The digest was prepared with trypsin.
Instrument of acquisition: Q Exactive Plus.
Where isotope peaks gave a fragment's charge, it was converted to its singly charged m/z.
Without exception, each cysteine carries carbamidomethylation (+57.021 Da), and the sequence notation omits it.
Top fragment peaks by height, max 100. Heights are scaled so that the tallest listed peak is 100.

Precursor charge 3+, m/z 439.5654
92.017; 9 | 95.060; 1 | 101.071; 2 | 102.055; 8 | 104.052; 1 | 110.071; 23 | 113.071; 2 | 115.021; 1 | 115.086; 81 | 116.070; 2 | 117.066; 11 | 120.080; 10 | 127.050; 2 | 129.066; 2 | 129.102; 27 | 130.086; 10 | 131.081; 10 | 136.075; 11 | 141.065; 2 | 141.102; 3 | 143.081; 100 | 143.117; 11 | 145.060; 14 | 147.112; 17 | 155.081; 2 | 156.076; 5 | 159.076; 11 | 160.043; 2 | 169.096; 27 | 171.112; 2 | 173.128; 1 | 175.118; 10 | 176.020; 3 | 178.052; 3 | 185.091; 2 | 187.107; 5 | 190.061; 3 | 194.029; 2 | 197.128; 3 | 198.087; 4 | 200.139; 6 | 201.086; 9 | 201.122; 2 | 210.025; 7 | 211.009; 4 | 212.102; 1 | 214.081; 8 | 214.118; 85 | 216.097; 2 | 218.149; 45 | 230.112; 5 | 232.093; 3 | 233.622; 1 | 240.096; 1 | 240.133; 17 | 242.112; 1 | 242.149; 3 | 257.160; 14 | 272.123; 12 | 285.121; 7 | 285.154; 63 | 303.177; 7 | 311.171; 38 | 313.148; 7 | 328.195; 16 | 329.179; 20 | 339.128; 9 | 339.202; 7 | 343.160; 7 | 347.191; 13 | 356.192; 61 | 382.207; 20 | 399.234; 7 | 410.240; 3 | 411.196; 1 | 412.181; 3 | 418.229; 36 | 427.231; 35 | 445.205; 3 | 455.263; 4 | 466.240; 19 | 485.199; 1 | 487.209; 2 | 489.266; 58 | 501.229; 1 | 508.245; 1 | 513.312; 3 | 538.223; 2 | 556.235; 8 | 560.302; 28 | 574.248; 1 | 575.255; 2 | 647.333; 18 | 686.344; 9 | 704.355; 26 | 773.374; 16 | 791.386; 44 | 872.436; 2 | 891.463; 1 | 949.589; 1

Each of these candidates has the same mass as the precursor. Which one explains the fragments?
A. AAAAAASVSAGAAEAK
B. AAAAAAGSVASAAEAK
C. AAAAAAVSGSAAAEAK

It's C: AAAAAAVSGSAAAEAK. Matching b and y ions: 11 for A, 11 for B and 14 for C.

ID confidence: 0.99
Fragment annotation:
102.055: imm(E)
115.086: a(2)+
117.066: int SG-CO
127.050: int SG-H2O
129.102: y(1)-H2O+
130.086: y(1)-NH3+
131.081: int SA-CO
141.065: int SA-H2O
143.081: b(2)+
143.117: int AV-CO
145.060: int SG
147.112: y(1)+
159.076: int SA
169.096: int VS-H2O
171.112: int AV
187.107: int VS
198.087: int GSA-H2O
200.139: y(2)-H2O+
201.086: int AE
201.122: y(2)-NH3+
212.102: int SAA-H2O
214.081: int SGS-H2O
214.118: b(3)+
216.097: int GSA
218.149: y(2)+
230.112: int SAA
232.093: int SGS
242.149: int AAV
257.160: a(4)+
272.123: int AAE
285.154: b(4)+
328.195: a(5)+
329.179: y(3)-H2O+
343.160: int AAAE
347.191: y(3)+
356.192: b(5)+
399.234: a(6)+
418.229: y(4)+
427.231: b(6)+
489.266: y(5)+
560.302: y(6)+
647.333: y(7)+
686.344: y(8)-H2O+
704.355: y(8)+
773.374: y(9)-H2O+
791.386: y(9)+
872.436: y(10)-H2O+